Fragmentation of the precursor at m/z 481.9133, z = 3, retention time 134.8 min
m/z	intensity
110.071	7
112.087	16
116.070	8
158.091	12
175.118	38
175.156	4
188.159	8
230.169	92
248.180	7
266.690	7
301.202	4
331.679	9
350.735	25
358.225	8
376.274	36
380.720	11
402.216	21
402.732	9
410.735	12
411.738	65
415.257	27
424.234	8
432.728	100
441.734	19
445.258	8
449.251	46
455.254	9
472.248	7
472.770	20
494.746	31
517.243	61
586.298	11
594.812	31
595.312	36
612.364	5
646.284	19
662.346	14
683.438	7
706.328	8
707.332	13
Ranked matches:
- (tmt)-GDDEVS(ph)RK(tmt) | 99%
Chemical formula: C51[13C]8H101N14[15N]2O23P
Calculated monoisotopic mass: 1442.7172 Da
Precursor error: +0.6 ppm
Matched intensity: 43%
Bonds covered: 5 of 7
Fragment matches: immonium R-NH3 at 112.087 | whole tag at 230.169 | y2++ at 266.690 | y3-H3PO4++ at 301.202 | y4-H3PO4++ at 350.735 | y1+ at 376.274 | b2+ at 402.216 | y5-H3PO4++ at 415.257 | parent-H3PO4+++ at 449.251 | y6-H3PO4++ at 472.770 | b3+ at 517.243 | b4+ at 646.284

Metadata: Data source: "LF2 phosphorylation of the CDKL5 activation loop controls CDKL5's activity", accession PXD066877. The sample derives from Chlamydomonas reinhardtii. Flagella proteins separated by SDS-PAGE, in-gel trypsin digestion, TMT 6-plex labelling, high-pH reversed-phase fractionation (8 fractions) or Fe-NTA phosphopeptide enrichment; nanoLC C18 on Q Exactive Plus or Orbitrap Fusion. Experimental condition: method: TMT 6-plex, Q Exactive Plus. The protease here was trypsin. Fragmentation was done with HCD.